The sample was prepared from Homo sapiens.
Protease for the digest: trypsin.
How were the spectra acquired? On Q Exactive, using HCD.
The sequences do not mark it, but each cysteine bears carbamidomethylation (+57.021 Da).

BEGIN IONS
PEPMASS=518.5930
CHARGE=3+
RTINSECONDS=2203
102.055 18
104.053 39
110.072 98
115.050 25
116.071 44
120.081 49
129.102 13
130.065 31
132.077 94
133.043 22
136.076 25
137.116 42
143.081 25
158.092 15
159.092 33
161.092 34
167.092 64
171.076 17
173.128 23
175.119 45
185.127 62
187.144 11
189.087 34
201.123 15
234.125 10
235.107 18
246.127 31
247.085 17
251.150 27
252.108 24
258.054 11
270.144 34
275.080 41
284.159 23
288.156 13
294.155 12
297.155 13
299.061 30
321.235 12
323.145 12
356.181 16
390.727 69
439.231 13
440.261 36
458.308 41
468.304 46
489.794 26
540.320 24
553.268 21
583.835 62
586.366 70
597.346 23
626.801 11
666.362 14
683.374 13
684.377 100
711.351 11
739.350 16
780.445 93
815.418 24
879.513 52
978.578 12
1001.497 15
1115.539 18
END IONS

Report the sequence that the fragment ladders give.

The uncharged mass of the precursor at m/z 518.5930 (3+) is 1552.757 Da.

y series read C-terminus first; origin at water plus a proton (19.018):
y1 185.127: +166.109 = R(+10.01)
y2 321.235: +136.108 = K(+8.01)
y3 468.304: +147.069 = F
y4 597.346: +129.042 = E
y5 684.377: +87.031 = S
y6 815.418: +131.041 = M
y7 1001.497: +186.079 = W
y8 1115.539: +114.042 = N
MH+ exceeds the last y ion by 438.23, corresponding to a gap (residues unknown)

b ions, from the N-terminus, starting at a proton (1.007):
b2 189.087: +188.080 = maybe G + M, or S + T; order not shown
b4 439.231: +250.144 = maybe H + L/I; order not shown
b5 553.268: +114.037 = N
b6 739.350: +186.082 = W

Together the steps give [gap 188.080][gap 250.144]NWMSEFK[Label:13C(6)15N(2)]R[Label:13C(6)15N(4)], with each open stretch written as its mass.

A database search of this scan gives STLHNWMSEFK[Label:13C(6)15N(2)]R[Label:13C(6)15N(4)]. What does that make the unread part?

- ST: calculated 188.080, observed 188.080
- LH: calculated 250.143, observed 250.144
Total: 1552.758 Da calculated, 1552.757 Da from the precursor.

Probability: 0.99
Identified fragments: immonium E = 102.06; immonium M = 104.05; immonium H = 110.07; immonium F = 120.08; immonium W = 159.09; a(2) = 161.09; b(2)-H2O = 171.08; y(1) = 185.13; b(2) = 189.09; b(3)-H2O = 284.16; y(2) = 321.24; b(4) = 439.23; y(3) = 468.30; b(5) = 553.27; y(4) = 597.35; y(9) 2+ = 626.80; y(5)-H2O = 666.36; y(5) = 684.38; a(6) = 711.35; b(6) = 739.35; y(6) = 815.42; y(7) = 1001.50; y(8) = 1115.54